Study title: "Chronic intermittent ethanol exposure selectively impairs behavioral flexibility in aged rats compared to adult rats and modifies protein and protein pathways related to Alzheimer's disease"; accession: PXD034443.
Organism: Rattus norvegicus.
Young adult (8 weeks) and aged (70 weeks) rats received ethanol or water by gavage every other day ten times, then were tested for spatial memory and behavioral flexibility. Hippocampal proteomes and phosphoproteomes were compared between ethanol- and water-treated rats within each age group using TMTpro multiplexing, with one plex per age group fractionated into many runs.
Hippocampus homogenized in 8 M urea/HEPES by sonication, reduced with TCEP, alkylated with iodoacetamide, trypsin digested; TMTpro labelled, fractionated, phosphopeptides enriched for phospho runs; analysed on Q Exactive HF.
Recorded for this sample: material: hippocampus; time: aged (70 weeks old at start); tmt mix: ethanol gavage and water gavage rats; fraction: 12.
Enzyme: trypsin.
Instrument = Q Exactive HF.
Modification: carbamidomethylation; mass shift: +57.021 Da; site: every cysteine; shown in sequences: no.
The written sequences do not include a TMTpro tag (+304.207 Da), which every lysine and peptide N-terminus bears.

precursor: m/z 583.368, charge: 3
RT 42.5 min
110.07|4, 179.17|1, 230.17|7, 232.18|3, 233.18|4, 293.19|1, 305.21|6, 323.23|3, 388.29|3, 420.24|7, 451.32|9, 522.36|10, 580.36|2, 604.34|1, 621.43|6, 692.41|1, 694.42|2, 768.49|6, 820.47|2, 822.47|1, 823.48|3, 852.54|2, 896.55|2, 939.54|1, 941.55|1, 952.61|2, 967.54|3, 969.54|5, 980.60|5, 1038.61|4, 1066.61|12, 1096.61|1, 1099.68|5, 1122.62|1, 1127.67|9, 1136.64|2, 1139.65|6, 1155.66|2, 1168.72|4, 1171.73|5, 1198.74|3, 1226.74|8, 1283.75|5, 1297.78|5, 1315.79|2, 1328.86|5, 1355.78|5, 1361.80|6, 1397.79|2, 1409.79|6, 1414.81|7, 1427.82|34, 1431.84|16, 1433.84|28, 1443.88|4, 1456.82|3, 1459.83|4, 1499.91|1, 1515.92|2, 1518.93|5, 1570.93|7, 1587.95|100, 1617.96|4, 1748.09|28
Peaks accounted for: y1 +K at 451.32, y2 +A at 522.36, y3 +V at 621.43, y4 +F at 768.49, y5 +Q at 896.55, y6 +K at 1328.86, b1 +D at 420.24, b2 +K at 852.54, b3 +Q at 980.60, b4 +F at 1127.67, b5 +V at 1226.74, b6 +A at 1297.78, a3 at 952.61, a4 at 1099.68, a5 at 1198.74, parent at 1748.09, whole tag at 305.21
Best match: DKQFVAK, 0.99
PTMs: only the fixed ones | Calculated monoisotopic mass: 1747.0814 Da | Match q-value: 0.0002 | Protein's organism: Rattus norvegicus | Precursor neutral mass: 1747.082 Da